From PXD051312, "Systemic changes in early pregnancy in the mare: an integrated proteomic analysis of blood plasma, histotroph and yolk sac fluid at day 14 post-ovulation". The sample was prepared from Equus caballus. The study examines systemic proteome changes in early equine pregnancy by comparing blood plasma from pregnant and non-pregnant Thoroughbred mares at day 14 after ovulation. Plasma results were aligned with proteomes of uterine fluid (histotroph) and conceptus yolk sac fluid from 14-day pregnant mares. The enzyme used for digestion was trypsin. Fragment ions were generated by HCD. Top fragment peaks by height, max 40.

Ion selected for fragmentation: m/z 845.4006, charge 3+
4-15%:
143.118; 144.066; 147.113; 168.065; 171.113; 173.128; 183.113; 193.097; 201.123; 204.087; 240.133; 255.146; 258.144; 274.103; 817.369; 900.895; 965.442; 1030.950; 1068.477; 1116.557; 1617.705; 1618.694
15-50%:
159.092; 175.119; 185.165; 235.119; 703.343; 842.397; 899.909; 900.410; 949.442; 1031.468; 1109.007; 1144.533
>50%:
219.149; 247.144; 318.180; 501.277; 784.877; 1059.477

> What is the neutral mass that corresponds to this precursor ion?
Mass (neutral) 2533.180 Da, computed as (m/z − 1.00728) × 3.

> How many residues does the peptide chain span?
The peptide is 23 residues long.

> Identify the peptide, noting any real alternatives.
- FVAVGYVDDTQFARFDSDAASPR (0.99)

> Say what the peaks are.
143.12 -> internal-VA-CO; 171.11 -> internal-VA; 175.12 -> y1; 219.15 -> a2; 247.14 -> b2; 255.15 -> y2-NH3; 274.10 -> internal-SDA; 318.18 -> b3; 501.28 -> y5; 703.34 -> y7; 784.88 -> y14++; 842.40 -> y15++; 899.91 -> y16++; 900.41 -> y16++ M+1; 949.44 -> y17++; 965.44 -> y9; 1030.95 -> y18++; 1059.48 -> y19++; 1109.01 -> y20++; 1144.53 -> y21++

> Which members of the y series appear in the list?
y1, y5, y7, y9, y14, y15, y16, y17, y18, y19, y20 and y21.

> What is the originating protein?
MHC class I antigen (Eqca-N, Q95479), residues 46 to 68.

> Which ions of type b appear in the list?
b2 and b3.

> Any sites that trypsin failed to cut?
Total missed: 1 (after R14).